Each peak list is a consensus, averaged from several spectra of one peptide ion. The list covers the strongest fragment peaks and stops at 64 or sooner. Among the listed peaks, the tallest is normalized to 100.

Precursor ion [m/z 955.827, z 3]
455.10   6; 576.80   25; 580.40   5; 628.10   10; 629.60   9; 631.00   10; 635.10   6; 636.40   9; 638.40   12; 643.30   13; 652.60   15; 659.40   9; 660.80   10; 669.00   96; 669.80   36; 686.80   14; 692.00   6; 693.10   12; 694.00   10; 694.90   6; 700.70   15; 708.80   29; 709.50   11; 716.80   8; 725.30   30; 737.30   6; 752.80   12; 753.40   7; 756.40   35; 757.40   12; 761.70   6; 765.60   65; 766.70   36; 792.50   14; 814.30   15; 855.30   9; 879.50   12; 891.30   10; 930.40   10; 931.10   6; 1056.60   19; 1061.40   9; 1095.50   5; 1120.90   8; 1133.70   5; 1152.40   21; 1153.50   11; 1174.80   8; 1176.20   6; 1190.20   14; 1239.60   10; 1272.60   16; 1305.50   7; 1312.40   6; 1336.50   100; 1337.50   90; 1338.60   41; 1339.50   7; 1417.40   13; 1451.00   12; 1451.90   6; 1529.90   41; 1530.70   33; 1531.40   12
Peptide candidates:
- VQQMIHPGVEALLLPSPISVEM[Oxidation]SAM[Oxidation]R (90%)
Mods: oxidation on M22 and oxidation on M25
Elemental formula: C124H209N33O38S3
Calculated monoisotopic mass: 2864.4598 Da
Share of listed intensity explained: 52%
Protein match: Phenylalanine--tRNA ligase beta subunit (pheT, P07395)
Stretches of unproven order: V1-M4, P7-G8, V9-L12, P17-S19, V20-A24, M25-R26
Peak labels:
576.80: y10(2+)
652.60: b12(2+)
669.00: y12(2+)
708.80: b13(2+)
725.30: y13(2+)
737.30: b6
765.60: b14(2+)
814.30: b15(2+)
855.30: y7
891.30: b8
1133.70: y21(2+)
1152.40: y10
1153.50: y10 isotope
1190.20: y22(2+)
1239.60: y11
1272.60: b24(2+)
1336.50: y12
1337.50: y12 isotope
1529.90: b14

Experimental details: The sample derives from Escherichia coli. Ions fragmented via CID. Fragments were measured at unit resolution, so match them within 0.5 m/z.